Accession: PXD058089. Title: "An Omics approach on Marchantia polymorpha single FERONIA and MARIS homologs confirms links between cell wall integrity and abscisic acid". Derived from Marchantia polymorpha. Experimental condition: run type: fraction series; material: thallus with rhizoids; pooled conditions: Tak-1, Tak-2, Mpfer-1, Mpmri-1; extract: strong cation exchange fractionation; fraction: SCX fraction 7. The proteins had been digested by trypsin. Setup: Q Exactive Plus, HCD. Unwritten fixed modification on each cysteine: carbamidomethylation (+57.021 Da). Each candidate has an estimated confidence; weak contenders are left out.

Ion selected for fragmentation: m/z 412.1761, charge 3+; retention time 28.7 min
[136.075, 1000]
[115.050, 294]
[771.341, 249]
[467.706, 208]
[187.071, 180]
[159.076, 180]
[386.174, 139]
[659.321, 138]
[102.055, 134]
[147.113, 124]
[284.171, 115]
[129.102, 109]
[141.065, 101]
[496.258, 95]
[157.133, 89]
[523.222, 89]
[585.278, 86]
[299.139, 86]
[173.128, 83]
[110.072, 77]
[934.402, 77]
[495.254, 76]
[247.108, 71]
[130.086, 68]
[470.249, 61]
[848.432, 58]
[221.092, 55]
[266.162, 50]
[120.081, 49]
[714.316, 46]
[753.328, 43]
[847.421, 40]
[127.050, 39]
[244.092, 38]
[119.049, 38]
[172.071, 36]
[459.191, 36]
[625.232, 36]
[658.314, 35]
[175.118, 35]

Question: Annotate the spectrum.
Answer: 102.06 is imm. E; 110.07 is imm. H; 115.05 is b2; 129.10 is y1-H2O; 130.09 is y1-NH3; 136.08 is imm. Y; 147.11 is y1; 159.08 is internal GE-CO; 172.07 is b3; 187.07 is internal GE; 221.09 is internal YG; 244.09 is internal GGE; 266.16 is y2-H2O; 284.17 is y2; 386.17 is y6^2; 459.19 is y7-NH3^2; 467.71 is y7^2; 470.25 is y3; 523.22 is y8-H2O^2; 585.28 is y4; 714.32 is y5; 753.33 is y6-H2O; 771.34 is y6; 934.40 is y7

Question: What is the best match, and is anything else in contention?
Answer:
- GGGEYGEDWHK, very strong

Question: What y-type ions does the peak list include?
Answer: y1, y2, y3, y4, y5, y6 and y7.

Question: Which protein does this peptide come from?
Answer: Prolyl endopeptidase (Mp_7g08530, A0AAF6BXG0), residues 621 to 631 (shared; other genes: 1).

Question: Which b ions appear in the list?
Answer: b2 and b3.

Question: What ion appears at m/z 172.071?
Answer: For m/z 172.071, the assignment is b3: the first 3 residues (GGG), charge 1+.